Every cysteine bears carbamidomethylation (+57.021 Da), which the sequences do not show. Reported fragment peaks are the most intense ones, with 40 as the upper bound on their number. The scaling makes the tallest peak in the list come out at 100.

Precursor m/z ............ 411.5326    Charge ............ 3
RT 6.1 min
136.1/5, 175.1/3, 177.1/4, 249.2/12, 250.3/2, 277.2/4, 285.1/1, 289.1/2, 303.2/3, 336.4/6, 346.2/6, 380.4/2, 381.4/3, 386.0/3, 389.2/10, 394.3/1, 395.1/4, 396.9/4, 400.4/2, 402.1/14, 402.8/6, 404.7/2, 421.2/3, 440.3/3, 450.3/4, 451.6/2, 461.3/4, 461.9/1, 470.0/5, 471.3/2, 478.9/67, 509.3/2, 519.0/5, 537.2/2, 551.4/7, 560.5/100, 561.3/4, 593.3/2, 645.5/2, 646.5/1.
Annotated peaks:
y1 +R	175.1
y2 +Q	303.2
y7++	450.3
y8++ +G	478.9
y9++ +Y	560.5
b2 +IY	277.2
b4 +GH	471.3
a2	249.2
Y immonium	136.1
Best candidate: IYGHGCEIQR - almost certain
Modifications: only the fixed ones; Molecular formula: C52H81N17O16S; Calculated monoisotopic mass: 1231.5768 Da; Intensity explained: 64%; Organism: Trypanosoma brucei; Neutral mass: 1231.576 Da

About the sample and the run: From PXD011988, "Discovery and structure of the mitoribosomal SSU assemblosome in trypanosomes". The origin of the sample is Trypanosoma brucei brucei TREU927. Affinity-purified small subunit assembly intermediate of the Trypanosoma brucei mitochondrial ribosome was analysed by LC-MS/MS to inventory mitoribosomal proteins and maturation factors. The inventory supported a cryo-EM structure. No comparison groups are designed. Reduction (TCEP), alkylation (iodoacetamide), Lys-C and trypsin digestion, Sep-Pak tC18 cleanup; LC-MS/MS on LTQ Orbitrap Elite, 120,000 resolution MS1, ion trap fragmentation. Conditions of this sample: strain: TREU927; material: affinity-purified mitoribosomal small subunit assembly intermediate. Digestion was done with trypsin. Source instrument: LTQ Orbitrap Elite. Fragment tolerance: 0.5 m/z.